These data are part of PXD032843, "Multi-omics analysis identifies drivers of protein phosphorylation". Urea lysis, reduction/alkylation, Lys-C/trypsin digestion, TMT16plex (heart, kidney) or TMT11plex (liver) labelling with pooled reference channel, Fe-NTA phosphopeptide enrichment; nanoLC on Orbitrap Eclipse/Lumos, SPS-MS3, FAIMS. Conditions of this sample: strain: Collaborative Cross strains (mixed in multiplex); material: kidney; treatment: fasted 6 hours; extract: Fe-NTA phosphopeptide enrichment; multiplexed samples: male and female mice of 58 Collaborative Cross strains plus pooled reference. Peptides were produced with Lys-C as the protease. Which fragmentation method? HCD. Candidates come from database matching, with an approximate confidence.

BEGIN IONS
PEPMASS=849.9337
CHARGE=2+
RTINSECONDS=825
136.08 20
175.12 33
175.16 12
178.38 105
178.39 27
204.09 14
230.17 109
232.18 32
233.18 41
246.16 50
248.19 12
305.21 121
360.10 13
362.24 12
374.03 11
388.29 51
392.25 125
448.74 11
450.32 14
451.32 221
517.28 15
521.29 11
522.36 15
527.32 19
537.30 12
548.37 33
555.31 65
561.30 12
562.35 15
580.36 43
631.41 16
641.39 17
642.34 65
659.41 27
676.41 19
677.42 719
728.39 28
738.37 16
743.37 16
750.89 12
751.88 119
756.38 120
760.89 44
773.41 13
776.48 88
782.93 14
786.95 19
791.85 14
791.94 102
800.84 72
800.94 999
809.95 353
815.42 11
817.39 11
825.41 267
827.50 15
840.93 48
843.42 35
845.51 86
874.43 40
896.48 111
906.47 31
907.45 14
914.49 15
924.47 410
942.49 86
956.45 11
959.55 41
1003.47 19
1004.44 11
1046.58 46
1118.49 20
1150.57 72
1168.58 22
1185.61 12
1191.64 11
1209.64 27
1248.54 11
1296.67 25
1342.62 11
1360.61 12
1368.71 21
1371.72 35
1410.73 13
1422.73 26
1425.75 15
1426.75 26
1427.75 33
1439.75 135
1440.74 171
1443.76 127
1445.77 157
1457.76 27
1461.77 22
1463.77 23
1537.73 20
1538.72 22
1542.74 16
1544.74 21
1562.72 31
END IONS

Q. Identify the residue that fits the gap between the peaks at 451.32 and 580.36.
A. Gap of 129.04 observed, consistent with residue mass 129.04 for glutamate (E).

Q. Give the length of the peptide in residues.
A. It has 9 residues.

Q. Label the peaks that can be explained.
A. {"y1": 451.32, "y2": 580.36, "y3": 677.42, "y4": 776.48, "b1": 392.25, "b2": 555.31, "b3": 642.34, "b4": 756.38, "b8": 1248.54, "y2-H2O": 562.35, "y3-H2O": 659.41, "y5-H3PO4": 845.51, "y6-H3PO4": 959.55, "y7-H3PO4": 1046.58, "y8-H3PO4": 1209.64, "b2-H2O": 537.30, "b4-H2O": 738.37, "b5-H3PO4": 825.41, "b6-H3PO4": 924.47, "b6-H2O": 1004.44, "b8-H3PO4": 1150.57, "a2": 527.32, "a4": 728.39, "parent-H3PO4++": 800.94, "parent-H2O++": 840.93, "Imm-Y": 136.08, "intact tag": 305.21}

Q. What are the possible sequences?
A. (tmtpro)-SYSNS(ph)VPEK(tmtpro)
Assignment confidence: 99%

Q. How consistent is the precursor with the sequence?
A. The error is +0.3 ppm relative to the theoretical m/z of 849.9334.

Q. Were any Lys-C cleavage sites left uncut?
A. None present.